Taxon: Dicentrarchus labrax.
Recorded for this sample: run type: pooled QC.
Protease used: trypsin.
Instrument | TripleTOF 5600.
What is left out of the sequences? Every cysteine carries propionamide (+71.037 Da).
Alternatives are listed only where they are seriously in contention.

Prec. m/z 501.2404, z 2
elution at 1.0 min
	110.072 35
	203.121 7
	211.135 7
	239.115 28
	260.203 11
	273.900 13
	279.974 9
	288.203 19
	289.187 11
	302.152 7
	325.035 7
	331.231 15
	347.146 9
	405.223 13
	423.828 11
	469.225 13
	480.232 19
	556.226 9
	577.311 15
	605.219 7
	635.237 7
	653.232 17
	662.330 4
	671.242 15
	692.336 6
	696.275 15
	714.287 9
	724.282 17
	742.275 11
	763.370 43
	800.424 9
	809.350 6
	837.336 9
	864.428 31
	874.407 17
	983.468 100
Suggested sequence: HTADMDALK (0.99)
Chemical formula: C41H68N12O15S
Intensity explained: 45%
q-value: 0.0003
Protein match: Apolipoprotein A-I (LOC127362115, A0A8P4GDQ8)
Position in protein: 150-158
Peak annotations: Imm-H 110.072; b2 239.115; y2 260.203; y3 331.231; b5 556.226; y5 577.311; b6-H2O 653.232; b6 671.242; y6 692.336; a7 714.287; b7-H2O 724.282; b7 742.275; y7 763.370; y8 864.428